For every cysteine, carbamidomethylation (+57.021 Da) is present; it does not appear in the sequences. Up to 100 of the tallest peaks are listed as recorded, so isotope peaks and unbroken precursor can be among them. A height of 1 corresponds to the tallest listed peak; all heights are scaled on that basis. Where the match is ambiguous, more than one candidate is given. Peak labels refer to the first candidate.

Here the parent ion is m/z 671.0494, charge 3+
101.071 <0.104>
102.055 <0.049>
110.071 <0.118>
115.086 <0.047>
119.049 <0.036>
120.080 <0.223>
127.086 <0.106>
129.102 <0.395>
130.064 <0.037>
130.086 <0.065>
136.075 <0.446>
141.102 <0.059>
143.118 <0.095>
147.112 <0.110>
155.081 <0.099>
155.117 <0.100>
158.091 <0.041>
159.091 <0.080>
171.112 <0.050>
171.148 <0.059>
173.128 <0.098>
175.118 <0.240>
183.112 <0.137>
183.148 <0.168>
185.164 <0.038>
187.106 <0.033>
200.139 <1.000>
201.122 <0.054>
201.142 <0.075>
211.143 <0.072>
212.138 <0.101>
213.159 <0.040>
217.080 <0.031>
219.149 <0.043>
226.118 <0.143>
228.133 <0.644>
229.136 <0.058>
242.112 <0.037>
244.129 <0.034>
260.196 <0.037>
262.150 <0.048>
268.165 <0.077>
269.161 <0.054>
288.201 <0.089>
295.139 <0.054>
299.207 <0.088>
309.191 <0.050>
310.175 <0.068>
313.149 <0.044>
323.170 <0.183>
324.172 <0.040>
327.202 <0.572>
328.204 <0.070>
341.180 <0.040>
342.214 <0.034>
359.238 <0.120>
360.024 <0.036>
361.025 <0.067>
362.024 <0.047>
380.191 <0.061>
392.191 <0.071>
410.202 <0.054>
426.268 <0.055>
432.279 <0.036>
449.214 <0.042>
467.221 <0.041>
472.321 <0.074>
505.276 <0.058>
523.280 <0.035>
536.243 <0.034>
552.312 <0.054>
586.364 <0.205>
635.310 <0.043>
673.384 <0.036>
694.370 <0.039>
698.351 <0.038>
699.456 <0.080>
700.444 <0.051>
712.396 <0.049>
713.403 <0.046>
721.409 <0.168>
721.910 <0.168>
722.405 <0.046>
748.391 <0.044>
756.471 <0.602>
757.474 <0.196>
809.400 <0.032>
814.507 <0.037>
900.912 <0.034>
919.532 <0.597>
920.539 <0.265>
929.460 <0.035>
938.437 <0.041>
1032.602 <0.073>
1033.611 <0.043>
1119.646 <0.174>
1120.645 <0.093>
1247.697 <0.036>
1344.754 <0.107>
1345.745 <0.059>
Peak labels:
175.12 → y_1
288.20 → y_2
359.24 → y_3
472.32 → y_4
586.36 → y_5
699.46 → y_6
756.47 → y_7
919.53 → y_8
1032.60 → y_9
1119.65 → y_10
1247.70 → y_11
1344.75 → y_12
721.41 → y_13++
228.13 → b_2
327.20 → b_3
426.27 → b_4
158.09 → y_1-NH3
342.21 → y_3-NH3
712.40 → y_13-H2O++
309.19 → b_3-H2O
310.18 → b_3-NH3
552.31 → b_6-H2O
200.14 → a_2
299.21 → a_3
127.09 → int GP-CO
143.12 → int GL-CO
155.08 → int GP
171.11 → int GL
173.13 → int SL-CO
183.11 → int SL-H2O
185.16 → int LV-CO
187.11 → int VS
201.12 → int SL
213.16 → int LV
226.12 → int PQ
242.11 → int SGP
244.13 → int VSG
295.14 → int PQS-H2O
313.15 → int PQS
323.17 → int PPQ
341.18 → int VSGP
380.19 → int GPPQ
410.20 → int PPQS
101.07 → Imm-Q
136.08 → Imm-Y
201.14 → a_2 isotope
229.14 → b_2 isotope
324.17 → int PPQ isotope
328.20 → b_3 isotope
721.91 → y_13++ isotope
722.41 → y_13++ 2nd isotope
757.47 → y_7 isotope
920.54 → y_8 isotope
1033.61 → y_9 isotope
1120.65 → y_10 isotope
Possible sequences:
- NLVVSGPPQSLYGLNLALR (0.99)
PTMs: none; Elemental formula: C91H151N25O26; Theoretical neutral mass: 2010.1262 Da; Share of listed intensity explained: 73%; Backbone bonds with an ion: 16 of 18; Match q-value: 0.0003; Protein: Fatty acid synthase subunit beta (DASC09_062620, A0AAV5QXV4)

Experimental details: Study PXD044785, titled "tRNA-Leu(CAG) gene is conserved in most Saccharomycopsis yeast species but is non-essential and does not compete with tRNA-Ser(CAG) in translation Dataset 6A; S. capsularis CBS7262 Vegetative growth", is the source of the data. The material is from Saccharomycopsis capsularis. Experimental condition: strain: CBS7262; material: cells; time: vegetative growth, 3 days; medium: YPD agar. Protein cleavage by trypsin. Instrument: Q Exactive (fragmentation by HCD).